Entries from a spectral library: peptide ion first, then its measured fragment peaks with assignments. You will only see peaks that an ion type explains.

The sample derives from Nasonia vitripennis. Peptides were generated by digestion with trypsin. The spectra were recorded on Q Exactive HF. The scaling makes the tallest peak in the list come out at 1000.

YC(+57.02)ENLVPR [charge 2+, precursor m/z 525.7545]
  84.0448 / 132 imm. E-H2O
  86.0968 / 1000 imm. L/I
  87.0558 / 54 imm. N
  102.0551 / 141 imm. E
  112.0875 / 25 imm. R-NH3
  133.0428 / 53 imm. C(cam)
  136.0754 / 775 imm. Y
  158.0922 / 53 y1-NH3
  175.1190 / 178 y1
  255.1458 / 27 y2-NH3
  272.1707 / 263 y2
  324.0996 / 80 b2
  371.2387 / 103 y3
  484.3206 / 32 y4
  598.3677 / 115 y5
  727.4079 / 280 y6
  887.4364 / 78 y7
ID confidence: 99%

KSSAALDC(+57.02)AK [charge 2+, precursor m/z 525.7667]
  84.0814 / 704 imm. K-NH3
  86.0973 / 73 imm. L/I
  129.1024 / 1000 y1-H2O
  130.0862 / 59 y1-NH3
  147.1128 / 181 y1
  200.1378 / 57 y2-H2O
  216.1347 / 58 b2
  378.1818 / 71 y3
  493.2097 / 62 y4
  677.3201 / 63 y6
  835.3918 / 221 y8
  922.4229 / 370 y9
ID confidence: 99%